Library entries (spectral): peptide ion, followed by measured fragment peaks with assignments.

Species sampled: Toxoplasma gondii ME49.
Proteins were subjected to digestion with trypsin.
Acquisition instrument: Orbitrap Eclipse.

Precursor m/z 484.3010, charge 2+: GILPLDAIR
84.044 [2];
84.080 [6];
86.096 [82] (immonium L/I);
101.071 [2];
110.071 [18];
110.110 [1];
120.080 [19];
125.107 [2];
129.102 [8];
130.086 [7];
136.075 [6];
142.122 [8];
143.106 [2];
143.117 [26] (a2);
147.112 [8];
152.106 [4];
153.050 [1];
157.097 [1];
159.075 [3] (internal-DA-CO);
159.091 [1];
166.061 [1];
169.134 [2];
171.112 [18] (b2);
175.119 [10] (y1);
183.112 [2];
183.149 [12] (internal-LP-CO);
185.092 [2];
185.129 [1] (internal-AI);
187.071 [4] (internal-DA);
187.144 [18];
196.228 [1];
197.128 [4];
199.181 [2] (internal-IL-CO);
211.144 [4] (internal-LP);
215.120 [1];
215.139 [12];
219.150 [1];
227.174 [2] (internal-IL);
233.165 [4];
235.116 [2];
239.175 [3];
246.181 [3];
261.160 [3];
266.150 [2];
273.134 [3];
283.145 [2];
284.162 [2];
284.196 [2] (b3);
288.205 [1] (y2);
301.129 [6];
326.172 [4] (internal-PLD);
338.708 [1];
342.706 [40] (y6++);
359.240 [13] (y3);
362.209 [3];
385.196 [1];
393.248 [3];
397.208 [5] (internal-PLDA);
398.231 [2];
399.247 [4] (y7++);
403.232 [1];
407.233 [8];
413.220 [1];
431.229 [6];
432.842 [1];
448.198 [6];
474.267 [17] (y4);
488.769 [1];
502.301 [1];
510.289 [1] (internal-PLDAI);
512.286 [2];
530.297 [3];
533.286 [2];
561.281 [2];
562.301 [3];
579.349 [3];
587.350 [19] (y5);
618.843 [2];
634.330 [2];
662.339 [2];
667.370 [4] (y6-NH3);
674.310 [2];
676.402 [28];
684.403 [100] (y6);
731.345 [2];
777.430 [1];
795.448 [3];
797.486 [14] (y7);
813.455 [5];
844.427 [2];
945.486 [2];
976.523 [5];
977.489 [1]
Est. probability: 99%

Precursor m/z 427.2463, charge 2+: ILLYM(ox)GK
84.080 [13] (immonium K-NH3);
86.096 [100] (immonium L/I);
104.052 [4] (immonium M);
110.071 [5];
120.080 [7];
129.102 [11] (y1-H2O);
130.086 [4] (y1-NH3);
136.075 [18] (immonium Y);
147.112 [7] (y1);
147.652 [2];
158.091 [3];
175.118 [8];
181.525 [4];
183.150 [3];
199.160 [2];
199.180 [35] (a2);
201.122 [3];
204.134 [6] (y2);
207.111 [2];
227.175 [12] (b2);
235.143 [3];
249.161 [4] (internal-LY-CO);
277.154 [3] (internal-LY);
287.172 [12] (y3-CH4SO);
310.176 [6];
311.106 [3] (internal-YM(ox));
351.170 [15] (y3);
450.234 [12] (y4-CH4SO);
473.280 [3];
514.233 [14] (y4);
537.288 [4];
563.318 [28] (y5-CH4SO);
572.313 [2];
586.370 [4];
623.315 [3];
624.320 [4];
625.320 [5];
627.316 [21] (y5);
641.341 [5];
676.404 [11] (y6-CH4SO);
722.377 [5];
740.405 [11] (y6)
Est. probability: 99%

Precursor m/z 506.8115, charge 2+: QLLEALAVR
83.060 [3];
84.044 [11] (immonium E-H2O);
84.080 [6];
86.091 [4];
86.096 [65] (immonium L/I);
101.071 [8] (a1);
102.055 [5] (immonium E);
110.071 [10];
112.087 [2] (immonium R-NH3);
116.070 [2];
120.081 [29];
129.066 [4];
129.102 [5];
136.075 [11];
141.066 [3];
143.118 [3];
147.113 [5];
155.082 [2];
158.093 [3] (y1-NH3);
169.133 [5];
174.053 [2];
175.119 [25] (y1);
181.097 [2];
186.524 [2];
196.144 [30];
197.128 [23];
199.181 [2];
201.122 [3];
214.155 [32] (a2);
215.139 [7] (internal-LE-CO);
224.139 [21] (b2-H2O);
225.124 [4] (b2-NH3);
233.164 [4];
237.135 [4];
242.150 [12] (b2);
243.134 [10] (internal-LE);
244.166 [3];
257.162 [4] (y2-NH3);
274.188 [8] (y2);
305.663 [2];
310.213 [4];
314.171 [5] (internal-LEA);
317.174 [3];
328.195 [4] (y3-NH3);
337.224 [6] (b3-H2O);
338.207 [9] (b3-NH3);
345.225 [17] (y3);
355.233 [5] (b3);
458.309 [21] (y4);
466.268 [4] (b4-H2O);
467.251 [6] (b4-NH3);
497.807 [58] (precursor-H2O++);
526.276 [3];
529.346 [60] (y5);
537.302 [4] (b5-H2O);
569.341 [8];
587.363 [3];
620.798 [3];
633.340 [5];
640.377 [9] (y6-H2O);
642.301 [7];
658.389 [81] (y6);
702.406 [3];
703.396 [3];
721.419 [3] (b7-H2O);
771.472 [100] (y7);
780.406 [3];
781.443 [3];
786.428 [4];
851.473 [3];
884.557 [10] (y8)
Est. probability: 99%

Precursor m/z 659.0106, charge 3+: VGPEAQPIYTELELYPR
110.071 [15];
120.081 [67];
129.102 [16] (a2);
136.075 [65] (immonium Y);
168.290 [9];
175.119 [16] (y1);
183.148 [22];
186.087 [18];
199.180 [100];
219.112 [22];
227.104 [12];
227.176 [42];
229.094 [21];
233.165 [11];
244.092 [18];
257.124 [21];
272.172 [29] (y2);
275.171 [17];
333.158 [13];
355.163 [18] (internal-GPEA);
428.221 [12];
435.236 [31] (y3);
548.323 [31] (y4);
552.755 [20];
578.279 [58];
582.292 [36] (b6);
595.299 [16];
600.790 [13];
605.296 [12];
609.303 [23];
629.289 [46];
644.313 [23];
644.818 [68];
672.326 [15];
677.361 [43] (y5);
679.836 [39];
680.335 [54];
691.363 [49];
742.376 [64];
771.931 [15];
790.446 [43] (y6);
791.439 [22];
792.423 [16] (b8);
793.897 [16];
794.400 [30];
804.445 [41];
855.462 [47];
875.919 [15];
919.496 [16] (y7);
920.482 [17];
1018.522 [70];
1020.540 [27] (y8);
1089.562 [44];
1160.596 [29];
1183.605 [34] (y9);
1275.623 [66];
1346.665 [28]
Est. probability: 99%

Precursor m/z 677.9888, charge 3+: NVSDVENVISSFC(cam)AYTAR
110.072 [8];
120.081 [48] (immonium F);
129.103 [8];
136.075 [20] (immonium Y);
159.092 [12];
169.097 [9] (internal-VS-H2O);
171.148 [11];
173.129 [14] (internal-IS-CO);
175.119 [24] (y1);
181.520 [31];
186.124 [49] (a2);
187.108 [29] (internal-VS);
201.124 [12] (internal-IS);
214.119 [23] (b2);
215.102 [32] (internal-DV);
278.115 [17];
284.160 [11];
294.181 [16];
313.192 [14];
314.170 [20];
508.208 [17];
510.263 [17] (y4);
581.307 [33] (y5);
618.306 [20];
644.292 [35] (b6);
717.388 [13];
741.336 [50] (y6);
758.335 [29] (b7);
810.422 [22];
857.400 [21] (b8);
888.401 [24] (y7);
917.489 [18];
917.993 [33];
975.431 [29] (y8);
979.574 [13];
1062.473 [100] (y9);
1064.453 [12];
1175.552 [29] (y10)
Est. probability: 99%